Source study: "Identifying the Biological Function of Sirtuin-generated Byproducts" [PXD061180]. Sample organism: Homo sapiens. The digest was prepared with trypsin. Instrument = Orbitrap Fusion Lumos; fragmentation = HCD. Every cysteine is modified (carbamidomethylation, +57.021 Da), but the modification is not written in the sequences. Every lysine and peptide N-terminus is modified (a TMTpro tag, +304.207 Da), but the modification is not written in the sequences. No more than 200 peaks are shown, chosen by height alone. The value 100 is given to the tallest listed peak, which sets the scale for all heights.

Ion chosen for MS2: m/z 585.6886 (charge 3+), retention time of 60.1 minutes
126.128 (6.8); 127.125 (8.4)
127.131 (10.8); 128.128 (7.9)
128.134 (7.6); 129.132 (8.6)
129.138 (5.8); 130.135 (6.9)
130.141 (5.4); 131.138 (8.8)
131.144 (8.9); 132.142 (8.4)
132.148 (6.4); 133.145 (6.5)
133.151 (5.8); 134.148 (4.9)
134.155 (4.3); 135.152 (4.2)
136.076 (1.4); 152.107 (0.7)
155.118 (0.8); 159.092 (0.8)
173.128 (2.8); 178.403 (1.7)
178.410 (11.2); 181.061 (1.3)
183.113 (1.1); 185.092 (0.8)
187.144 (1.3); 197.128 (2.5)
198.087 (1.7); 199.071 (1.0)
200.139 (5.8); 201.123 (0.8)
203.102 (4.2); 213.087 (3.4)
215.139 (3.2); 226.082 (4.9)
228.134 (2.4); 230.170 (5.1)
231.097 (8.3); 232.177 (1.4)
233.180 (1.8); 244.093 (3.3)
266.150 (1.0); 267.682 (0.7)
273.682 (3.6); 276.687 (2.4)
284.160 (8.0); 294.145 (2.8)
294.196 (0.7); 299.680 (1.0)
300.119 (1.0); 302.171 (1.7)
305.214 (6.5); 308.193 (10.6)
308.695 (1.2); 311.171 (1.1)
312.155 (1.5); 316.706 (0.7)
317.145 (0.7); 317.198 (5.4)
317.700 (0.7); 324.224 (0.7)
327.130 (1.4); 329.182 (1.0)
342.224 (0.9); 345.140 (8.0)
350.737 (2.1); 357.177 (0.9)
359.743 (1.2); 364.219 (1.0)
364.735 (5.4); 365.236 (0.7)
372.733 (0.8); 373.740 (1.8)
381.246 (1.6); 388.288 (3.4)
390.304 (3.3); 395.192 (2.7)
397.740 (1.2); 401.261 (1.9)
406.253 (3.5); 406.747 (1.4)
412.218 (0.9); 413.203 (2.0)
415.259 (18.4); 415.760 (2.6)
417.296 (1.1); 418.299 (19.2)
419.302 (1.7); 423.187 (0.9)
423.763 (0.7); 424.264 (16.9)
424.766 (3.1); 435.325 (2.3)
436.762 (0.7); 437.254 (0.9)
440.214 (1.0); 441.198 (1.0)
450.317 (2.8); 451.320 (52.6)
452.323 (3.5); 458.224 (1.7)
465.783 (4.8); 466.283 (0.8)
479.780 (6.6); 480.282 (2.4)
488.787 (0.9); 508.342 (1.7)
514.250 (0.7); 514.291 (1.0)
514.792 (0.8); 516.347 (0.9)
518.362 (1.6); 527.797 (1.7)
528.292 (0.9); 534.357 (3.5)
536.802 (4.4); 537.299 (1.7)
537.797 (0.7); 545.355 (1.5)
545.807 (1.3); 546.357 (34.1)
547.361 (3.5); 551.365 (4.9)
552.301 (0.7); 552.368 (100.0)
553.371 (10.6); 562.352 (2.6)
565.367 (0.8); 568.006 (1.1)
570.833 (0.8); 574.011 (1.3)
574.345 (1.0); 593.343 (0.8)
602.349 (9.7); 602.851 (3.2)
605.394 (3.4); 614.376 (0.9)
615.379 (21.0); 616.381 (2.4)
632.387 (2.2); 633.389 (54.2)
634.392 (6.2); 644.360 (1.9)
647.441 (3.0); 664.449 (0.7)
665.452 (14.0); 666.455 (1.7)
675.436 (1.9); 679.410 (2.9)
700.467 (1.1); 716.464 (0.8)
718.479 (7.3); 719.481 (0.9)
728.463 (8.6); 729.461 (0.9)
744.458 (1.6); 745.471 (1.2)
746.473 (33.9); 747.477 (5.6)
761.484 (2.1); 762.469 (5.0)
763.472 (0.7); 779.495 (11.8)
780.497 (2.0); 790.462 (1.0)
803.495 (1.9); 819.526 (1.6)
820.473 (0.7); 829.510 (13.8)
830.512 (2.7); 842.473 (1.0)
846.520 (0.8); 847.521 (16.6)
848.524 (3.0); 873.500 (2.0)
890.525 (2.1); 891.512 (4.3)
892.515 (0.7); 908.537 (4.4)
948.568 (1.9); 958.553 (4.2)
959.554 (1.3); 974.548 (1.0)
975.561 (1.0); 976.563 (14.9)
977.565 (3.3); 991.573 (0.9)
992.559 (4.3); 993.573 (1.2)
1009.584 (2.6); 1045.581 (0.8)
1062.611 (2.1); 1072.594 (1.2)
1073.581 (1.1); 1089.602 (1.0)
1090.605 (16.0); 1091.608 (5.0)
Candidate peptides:
  LQSLTENLTK: 99%
Theoretical neutral mass: 1754.0435 Da
Precursor error: +0.3 ppm
Explained intensity: 76%
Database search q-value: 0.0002
Source protein: Desmoplakin (DSP, P15924)
Taxon: Homo sapiens
Observed mass: 1754.044 Da
Stretches of unproven order: none
Labelled peaks: 126.128 is reporter, 127.125 is reporter, 127.131 is reporter, 128.128 is reporter, 128.134 is reporter, 129.132 is reporter, 129.138 is reporter, 130.135 is reporter, 130.141 is reporter, 131.138 is reporter, 131.144 is reporter, 132.142 is reporter, 132.148 is reporter, 133.145 is reporter, 133.151 is reporter, 134.148 is reporter, 134.155 is reporter, 135.152 is reporter, 173.128 is int SL-28, 183.113 is int SL-18, 187.144 is int LT-28, 197.128 is int LT-18, 200.139 is int NL-28, 201.123 is int SL, 203.102 is int TE-28, 213.087 is int TE-18, 215.139 is int LT, 226.082 is int EN-18, 228.134 is int NL, 231.097 is int TE, 244.093 is int EN, 267.682 is y2-18(2+), 276.687 is y2(2+), 284.160 is int SLT-18, 302.171 is int SLT, 305.214 is cleaved tag, 311.171 is int QSL-18, 324.224 is y3-18(2+), 327.130 is int TEN-18, 329.182 is int QSL, 345.140 is int TEN, 357.177 is int ENL, 381.246 is y4-18(2+), 390.304 is a1, 418.299 is b1, 419.302 is b1 M+1, 451.320 is y1, 452.323 is y1 M+1, 458.224 is int LTEN, 518.362 is a2, 534.357 is y2-18, 546.357 is b2, 547.361 is b2 M+1, 552.368 is y2, 553.371 is y2 M+1, 605.394 is a3, 615.379 is b3-18, 616.381 is b3-18 M+1, 633.389 is b3, 634.392 is b3 M+1, 647.441 is y3-18, 665.452 is y3, 666.455 is y3 M+1, 718.479 is a4, 719.481 is a4 M+1, 728.463 is b4-18, 729.461 is b4-18 M+1, 746.473 is b4, 747.477 is b4 M+1, 761.484 is y4-18, 762.469 is y4-17, 763.472 is y4-17 M+1, 779.495 is y4, 780.497 is y4 M+1, 819.526 is a5, 829.510 is b5-18, 830.512 is b5-18 M+1, 847.521 is b5, 848.524 is b5 M+1, 890.525 is y5-18, 891.512 is y5-17, 892.515 is y5-17 M+1, 908.537 is y5, 948.568 is a6, 958.553 is b6-18, 959.554 is b6-18 M+1, 976.563 is b6, 977.565 is b6 M+1, 991.573 is y6-18, 992.559 is y6-17, 1009.584 is y6, 1062.611 is a7, 1072.594 is b7-18, 1073.581 is b7-17, 1090.605 is b7, 1091.608 is b7 M+1